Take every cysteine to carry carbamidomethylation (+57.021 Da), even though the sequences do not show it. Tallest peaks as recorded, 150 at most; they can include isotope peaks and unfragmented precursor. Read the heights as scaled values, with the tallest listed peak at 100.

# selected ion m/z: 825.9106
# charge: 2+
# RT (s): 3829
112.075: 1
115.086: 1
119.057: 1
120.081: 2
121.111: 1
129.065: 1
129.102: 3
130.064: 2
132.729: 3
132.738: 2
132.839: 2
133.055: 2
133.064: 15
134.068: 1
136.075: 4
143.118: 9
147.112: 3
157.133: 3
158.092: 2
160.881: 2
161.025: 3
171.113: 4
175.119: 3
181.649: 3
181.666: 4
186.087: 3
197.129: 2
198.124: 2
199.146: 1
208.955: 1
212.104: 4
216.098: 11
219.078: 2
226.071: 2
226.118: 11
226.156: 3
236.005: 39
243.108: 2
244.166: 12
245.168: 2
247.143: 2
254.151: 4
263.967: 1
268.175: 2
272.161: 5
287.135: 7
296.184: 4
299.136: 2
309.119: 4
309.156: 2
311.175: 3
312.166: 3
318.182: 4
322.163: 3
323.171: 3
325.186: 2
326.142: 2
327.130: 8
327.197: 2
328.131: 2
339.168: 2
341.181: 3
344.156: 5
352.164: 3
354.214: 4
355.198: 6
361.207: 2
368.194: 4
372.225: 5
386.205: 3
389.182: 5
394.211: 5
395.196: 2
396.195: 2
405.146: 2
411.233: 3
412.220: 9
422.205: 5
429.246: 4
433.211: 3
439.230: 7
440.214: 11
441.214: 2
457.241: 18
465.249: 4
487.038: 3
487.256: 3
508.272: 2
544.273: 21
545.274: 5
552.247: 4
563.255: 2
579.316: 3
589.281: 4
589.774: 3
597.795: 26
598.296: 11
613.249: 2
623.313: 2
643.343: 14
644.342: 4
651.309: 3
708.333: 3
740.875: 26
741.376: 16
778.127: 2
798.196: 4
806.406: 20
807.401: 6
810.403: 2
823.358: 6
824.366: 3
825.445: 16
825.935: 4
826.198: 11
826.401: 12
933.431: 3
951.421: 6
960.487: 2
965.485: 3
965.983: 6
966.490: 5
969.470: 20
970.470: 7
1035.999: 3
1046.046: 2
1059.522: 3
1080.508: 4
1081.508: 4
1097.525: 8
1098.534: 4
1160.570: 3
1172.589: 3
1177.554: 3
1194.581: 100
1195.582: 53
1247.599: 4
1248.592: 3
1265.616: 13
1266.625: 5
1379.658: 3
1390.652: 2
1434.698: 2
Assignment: GLTNAPQYYVGDQPK (99%)
Formula: C74H111N19O24
Theoretical neutral mass: 1649.8049 Da
Mass error: +1.0 ppm
Explained intensity: 57%
Cleavages seen: 13 of 14
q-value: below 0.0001
Precursor neutral mass: 1649.807 Da
Residues the ladder does not order: G1-L2
Ions assigned:
147.11 y1
244.17 y2
372.23 y3
487.26 y4
544.27 y5
643.34 y6
806.41 y7
969.47 y8
1097.53 y9
1194.58 y10
597.80 y10++
1265.62 y11
1379.66 y12
171.11 b2
272.16 b3
386.21 b4
457.24 b5
129.10 y1-H2O
226.16 y2-H2O
354.21 y3-H2O
355.20 y3-NH3
395.20 y7-NH3++
1080.51 y9-NH3
1177.55 y10-NH3
589.28 y10-NH3++
1247.60 y11-H2O
254.15 b3-H2O
368.19 b4-H2O
439.23 b5-H2O
440.21 b5-NH3
143.12 a2
429.25 a5
158.09 internal NA-CO
186.09 internal NA
198.12 internal PQ-CO
216.10 internal TN
226.12 internal PQ
287.14 internal TNA
389.18 internal PQY
552.25 internal PQYY
708.33 internal PQYYVG
136.08 imm(Y)
245.17 y2 13C
441.21 b5-NH3 13C
545.27 y5 13C
598.30 y10++ 13C
644.34 y6 13C
970.47 y8 13C
1081.51 y9-NH3 13C
1098.53 y9 13C
1195.58 y10 13C
1248.59 y11-H2O 13C
1266.63 y11 13C

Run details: Sample species: Mycobacterium tuberculosis H37Rv. The protease here was trypsin. Spectra were acquired on Orbitrap Eclipse.